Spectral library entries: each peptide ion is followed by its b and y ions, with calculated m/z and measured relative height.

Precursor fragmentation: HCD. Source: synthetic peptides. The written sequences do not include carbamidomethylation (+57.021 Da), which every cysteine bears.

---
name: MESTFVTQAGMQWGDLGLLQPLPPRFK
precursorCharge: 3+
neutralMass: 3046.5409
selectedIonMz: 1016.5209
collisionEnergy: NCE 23
mz_array: [261.0904, 348.1224, 449.1701, 596.2385, 644.3879, 695.3069, 775.9563, 854.5247, 924.4131, 1027.0563, 1062.5748, 1126.6041, 1177.1279, 1226.6621, 1300.1963, 1350.7202, 1394.2362]
intensity_array: [18, 6, 6, 10, 22, 11, 7, 12, 7, 41, 40, 30, 100, 69, 26, 16, 28]
ann: ["b2", "b3", "b4", "b5", "y5", "b6", "y14++", "y7", "b8", "y18++", "y19++", "y20++", "y21++", "y22++", "y23++", "y24++", "y25++"]

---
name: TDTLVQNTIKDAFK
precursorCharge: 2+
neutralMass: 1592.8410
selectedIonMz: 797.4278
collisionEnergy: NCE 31
mz_array: [147.1128, 217.0819, 294.1812, 318.1296, 365.2183, 431.2137, 480.2453, 530.2820, 608.3402, 658.3406, 721.4243, 822.4720, 936.5149, 1064.5735, 1163.6418]
intensity_array: [48, 50, 34, 100, 19, 40, 19, 20, 26, 4, 11, 7, 21, 17, 11]
ann: ["y1", "b2", "y2", "b3", "y3", "b4", "y4", "b5", "y5", "b6", "y6", "y7", "y8", "y9", "y10"]

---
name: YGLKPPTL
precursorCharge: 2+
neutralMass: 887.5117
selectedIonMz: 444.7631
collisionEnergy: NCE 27
mz_array: [132.1019, 221.0921, 328.6920, 427.2551, 555.3501, 668.4341, 725.4556]
intensity_array: [9, 21, 7, 100, 8, 20, 41]
ann: ["y1", "b2", "b6++", "y4", "y5", "y6", "y7"]

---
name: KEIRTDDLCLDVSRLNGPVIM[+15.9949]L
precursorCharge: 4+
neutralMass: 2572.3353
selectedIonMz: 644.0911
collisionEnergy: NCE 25
mz_array: [132.1019, 279.1373, 372.2060, 392.2214, 429.7194, 453.8906, 486.2614, 566.2768, 567.9578, 605.6525, 622.8188, 643.6668, 645.3640, 662.6740, 680.3323, 695.0249, 721.9054, 728.0477, 729.8665, 765.7424, 773.3825, 814.7542, 815.7540, 851.4330, 858.4316, 907.9751, 964.9966, 993.5073, 1091.5679, 1148.1099]
intensity_array: [26, 44, 1, 12, 2, 1, 1, 4, 2, 2, 5, 5, 47, 28, 9, 13, 1, 100, 5, 33, 1, 11, 8, 4, 2, 3, 5, 21, 34, 3]
ann: ["y1", "y2", "b6++", "y3", "b7++", "b11+++", "b8++", "b9++", "b14+++", "b15+++", "b10++", "b16+++", "y6", "b17+++", "b11++", "b18+++", "y13++", "b19+++", "b12++", "b20+++", "b13++", "b21+++", "y21+++", "b14++", "b7", "b15++", "b16++", "b17++", "b19++", "b20++"]

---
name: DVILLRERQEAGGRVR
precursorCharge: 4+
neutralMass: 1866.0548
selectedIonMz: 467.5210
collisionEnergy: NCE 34
mz_array: [175.1190, 215.1026, 272.6693, 274.1874, 308.1879, 328.1867, 343.5284, 372.7092, 386.5427, 436.7385, 438.5764, 441.2708, 476.2710, 498.3035, 513.9657, 531.9655, 544.3314, 551.6604, 626.8541, 719.3940]
intensity_array: [100, 40, 2, 6, 47, 7, 18, 5, 5, 12, 4, 15, 13, 8, 46, 30, 6, 77, 12, 4]
ann: ["y1", "b2", "y5++", "y2", "y6++", "b3", "y9+++", "y7++", "y10+++", "y8++", "y11+++", "b4", "y12+++", "b8++", "y13+++", "b14+++", "y5", "y14+++", "b10++", "b13++"]

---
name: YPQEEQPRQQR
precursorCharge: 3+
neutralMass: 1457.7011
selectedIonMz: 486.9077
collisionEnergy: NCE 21
mz_array: [175.1190, 261.1234, 342.6986, 389.1819, 406.7279, 471.2492, 518.2245, 535.7705, 599.7998, 647.2672, 648.3262]
intensity_array: [1, 17, 6, 3, 9, 15, 3, 31, 100, 3, 75]
ann: ["y1", "b2", "y5++", "b3", "y6++", "y7++", "b4", "y8++", "y9++", "b5", "y10++"]

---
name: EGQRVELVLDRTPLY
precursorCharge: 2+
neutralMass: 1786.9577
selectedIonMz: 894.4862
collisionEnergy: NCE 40
mz_array: [182.0812, 187.0713, 295.1652, 315.1299, 392.2180, 406.7167, 456.2509, 471.2310, 493.2657, 570.2994, 570.3064, 648.3569, 649.3668, 698.8808, 699.3420, 737.4248, 747.4072, 764.3937, 803.9492, 812.4261, 829.9648, 877.4778, 911.4945, 976.5462, 1024.5786, 1089.6302, 1139.6055, 1218.6729, 1317.7413]
intensity_array: [16, 6, 32, 15, 50, 8, 6, 51, 13, 20, 20, 52, 96, 9, 56, 5, 7, 17, 21, 59, 45, 39, 75, 35, 25, 37, 100, 43, 34]
ann: ["y1", "b2", "y2", "b3", "y3", "b7++", "b8++", "b4", "y4", "b5", "b10++", "b11++", "y5", "b12++", "b6", "y12++", "b13++", "y6", "b14++", "b7", "y14++", "y7", "b8", "y8", "b9", "y9", "b10", "y10", "y11"]

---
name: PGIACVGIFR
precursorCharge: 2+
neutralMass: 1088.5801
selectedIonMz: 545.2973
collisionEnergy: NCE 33
mz_array: [155.0815, 175.1190, 268.1656, 322.1874, 339.2027, 435.2714, 492.2929, 499.2333, 591.3613, 751.3920, 822.4291, 935.5131, 992.5346]
intensity_array: [85, 23, 40, 7, 19, 3, 31, 8, 23, 65, 100, 28, 63]
ann: ["b2", "y1", "b3", "y2", "b4", "y3", "y4", "b5", "y5", "y6", "y7", "y8", "y9"]